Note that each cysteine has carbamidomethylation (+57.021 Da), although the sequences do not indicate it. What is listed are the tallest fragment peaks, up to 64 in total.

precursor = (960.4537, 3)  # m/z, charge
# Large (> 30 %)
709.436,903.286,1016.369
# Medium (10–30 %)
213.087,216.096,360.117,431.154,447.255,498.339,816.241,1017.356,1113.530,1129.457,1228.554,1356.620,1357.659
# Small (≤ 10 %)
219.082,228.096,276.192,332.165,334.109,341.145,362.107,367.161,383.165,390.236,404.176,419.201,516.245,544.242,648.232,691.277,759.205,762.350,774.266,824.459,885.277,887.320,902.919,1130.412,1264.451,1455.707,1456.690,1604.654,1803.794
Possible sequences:
- SQPDM(ox)AIM(ox)AVNSFVKDCEDPNPLIR - 0.90
Intensity explained: 37%
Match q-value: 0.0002
Source protein: AP-2 complex subunit beta (Ap2b1, Q9DBG3)
Position in protein: 79-103
Species: Mus musculus
Residues whose order the peaks leave open: S1-Q2, P3-F13, V14-K15, C17-E18, P20-N21, P22-R25
Labelled peaks:
709.436,y6
431.154,int. PDM(ox)A
1228.554,y10
1113.530,y9
216.096,b2
498.339,y4
1455.707,y12
332.165,int. M(ox)AI
544.242,int. PDM(ox)AI
691.277,int. PDM(ox)AIM(ox)
824.459,y7
341.145,int. QPD

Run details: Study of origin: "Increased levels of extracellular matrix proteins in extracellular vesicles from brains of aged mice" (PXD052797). Biological source: Mus musculus. Sample details: strain: C57BL/6J; material: brain extracellular vesicles. Cleaved with trypsin. Mass spectrometer used: Q Exactive HF.